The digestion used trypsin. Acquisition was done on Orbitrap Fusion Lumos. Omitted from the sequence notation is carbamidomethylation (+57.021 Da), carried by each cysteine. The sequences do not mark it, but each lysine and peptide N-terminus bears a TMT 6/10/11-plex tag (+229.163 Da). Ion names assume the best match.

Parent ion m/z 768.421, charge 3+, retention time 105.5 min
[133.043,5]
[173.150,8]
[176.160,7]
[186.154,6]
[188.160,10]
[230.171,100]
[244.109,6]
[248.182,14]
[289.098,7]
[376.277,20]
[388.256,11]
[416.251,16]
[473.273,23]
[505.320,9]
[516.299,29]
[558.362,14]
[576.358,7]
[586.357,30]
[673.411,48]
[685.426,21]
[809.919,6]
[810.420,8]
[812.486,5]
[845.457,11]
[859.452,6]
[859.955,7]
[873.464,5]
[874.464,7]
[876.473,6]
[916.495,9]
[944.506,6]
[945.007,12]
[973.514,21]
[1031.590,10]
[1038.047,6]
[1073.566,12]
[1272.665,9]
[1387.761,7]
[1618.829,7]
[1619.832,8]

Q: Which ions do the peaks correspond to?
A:
376.277  y1
505.320  y2
576.358  y3
673.411  y4
1031.590  y7
516.299  y7(2+)
1387.761  y11
1618.829  y13
809.919  y13(2+)
859.452  y14(2+)
944.506  y16(2+)
416.251  b1
473.273  b2
586.357  b3
685.426  b4
845.457  b5
916.495  b6
973.514  b7
1272.665  b10
812.486  y5-NH3
388.256  a1
558.362  a3
289.098  int CAG
133.043  immonium C(cam)
230.171  intact tag
810.420  y13(2+)+i
859.955  y14(2+)+i
945.007  y16(2+)+i
1619.832  y13+i

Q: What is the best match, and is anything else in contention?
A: WGLVCAGLADMARPAEK
How sure: very high